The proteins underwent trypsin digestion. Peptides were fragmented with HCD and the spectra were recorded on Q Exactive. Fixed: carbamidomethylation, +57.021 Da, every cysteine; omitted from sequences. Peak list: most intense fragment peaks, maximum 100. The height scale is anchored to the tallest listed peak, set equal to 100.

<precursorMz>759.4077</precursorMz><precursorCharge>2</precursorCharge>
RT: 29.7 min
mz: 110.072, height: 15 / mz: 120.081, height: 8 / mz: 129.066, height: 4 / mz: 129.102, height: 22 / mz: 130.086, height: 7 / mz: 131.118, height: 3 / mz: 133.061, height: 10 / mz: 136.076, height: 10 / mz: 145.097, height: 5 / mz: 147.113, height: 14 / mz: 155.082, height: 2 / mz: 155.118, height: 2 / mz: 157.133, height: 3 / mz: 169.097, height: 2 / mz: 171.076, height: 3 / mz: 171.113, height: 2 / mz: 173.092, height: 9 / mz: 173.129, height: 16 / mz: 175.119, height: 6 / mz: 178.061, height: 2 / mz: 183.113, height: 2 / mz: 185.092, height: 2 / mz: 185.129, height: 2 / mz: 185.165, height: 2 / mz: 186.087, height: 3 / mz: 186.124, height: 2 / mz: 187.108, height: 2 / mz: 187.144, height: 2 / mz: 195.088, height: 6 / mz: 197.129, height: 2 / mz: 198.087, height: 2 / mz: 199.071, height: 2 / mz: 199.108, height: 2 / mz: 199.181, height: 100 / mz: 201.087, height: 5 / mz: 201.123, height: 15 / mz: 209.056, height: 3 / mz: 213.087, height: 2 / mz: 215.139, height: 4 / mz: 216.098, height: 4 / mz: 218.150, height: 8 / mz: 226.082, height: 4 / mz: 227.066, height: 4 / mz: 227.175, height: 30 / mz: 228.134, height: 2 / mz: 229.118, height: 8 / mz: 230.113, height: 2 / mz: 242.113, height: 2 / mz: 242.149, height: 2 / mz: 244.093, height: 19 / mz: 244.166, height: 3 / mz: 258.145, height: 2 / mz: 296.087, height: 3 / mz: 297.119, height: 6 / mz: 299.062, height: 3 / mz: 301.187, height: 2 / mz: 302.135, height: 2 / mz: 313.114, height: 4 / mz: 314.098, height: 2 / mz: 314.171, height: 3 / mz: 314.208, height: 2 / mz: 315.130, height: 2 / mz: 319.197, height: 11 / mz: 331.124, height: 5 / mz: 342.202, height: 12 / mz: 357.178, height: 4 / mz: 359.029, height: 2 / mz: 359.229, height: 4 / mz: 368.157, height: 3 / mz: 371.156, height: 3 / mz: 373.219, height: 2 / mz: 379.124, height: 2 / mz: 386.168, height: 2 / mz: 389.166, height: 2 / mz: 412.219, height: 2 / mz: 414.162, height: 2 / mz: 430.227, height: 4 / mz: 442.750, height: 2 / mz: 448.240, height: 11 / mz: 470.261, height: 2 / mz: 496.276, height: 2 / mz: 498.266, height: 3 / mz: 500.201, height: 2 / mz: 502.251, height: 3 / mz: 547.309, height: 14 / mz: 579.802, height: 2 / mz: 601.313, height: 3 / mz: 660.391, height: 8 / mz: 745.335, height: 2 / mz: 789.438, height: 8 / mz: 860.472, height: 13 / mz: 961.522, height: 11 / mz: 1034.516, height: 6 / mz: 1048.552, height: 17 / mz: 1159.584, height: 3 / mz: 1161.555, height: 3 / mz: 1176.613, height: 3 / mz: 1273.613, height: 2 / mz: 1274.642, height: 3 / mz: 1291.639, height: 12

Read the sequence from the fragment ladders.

Precursor record: m/z 759.4077 | charge 2+ | neutral mass 1516.801 Da.

y series read C-terminus first; origin at water plus a proton (19.018):
y1 147.113: +128.095 = K
y2 218.150: +71.037 = A
y3 319.197: +101.047 = T
y4 448.240: +129.043 = E
y5 547.309: +99.069 = V
y6 660.391: +113.082 = L/I
y7 789.438: +129.047 = E
y8 860.472: +71.034 = A
y9 961.522: +101.050 = T
y10 1048.552: +87.030 = S
y11 1176.613: +128.061 = Q
y12 1291.639: +115.026 = D
Intact peptide (MH+) less the final y ion: 226.17 = tentatively L/I + L/I

b series, N-terminal residue first, counted from a proton (1.007):
b2 227.175: +226.168 = tentatively L/I + L/I
b3 342.202: +115.027 = D
b4 470.261: +128.059 = Q

So far the sequence reads <gap 226.168>DQSTAELVETAK, with masses in place of the unread parts. I and L are not distinguished.

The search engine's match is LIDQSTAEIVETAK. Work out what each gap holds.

Gap 226.168 -> LI (226.168)
The peptide's calculated mass is 1516.798 Da.

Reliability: confident
Peak identities: 147.113 [y1] | 218.150 [y2] | 319.197 [y3] | 448.240 [y4] | 547.309 [y5] | 660.391 [y6] | 789.438 [y7] | 860.472 [y8] | 961.522 [y9] | 1048.552 [y10] | 1176.613 [y11] | 1291.639 [y12] | 227.175 [b2] | 342.202 [b3] | 470.261 [b4] | 129.102 [y1-H2O] | 130.086 [y1-NH3] | 201.123 [y2-NH3] | 301.187 [y3-H2O] | 430.227 [y4-H2O] | 1159.584 [y11-NH3] | 579.802 [y11-H2O++] | 199.181 [a2] | 314.208 [a3] | 145.097 [int. TA-CO] | 155.082 [int. TA-H2O] | 173.092 [int. TA] | 198.087 [int. QS-H2O] | 201.087 [int. AE] | 216.098 [int. QS] | 229.118 [int. ID] | 244.093 [int. DQ] | 302.135 [int. TAE] | 313.114 [int. DQS-H2O] | 314.171 [int. AEI] | 331.124 [int. DQS] | 357.178 [int. IDQ] | 389.166 [int. STAE]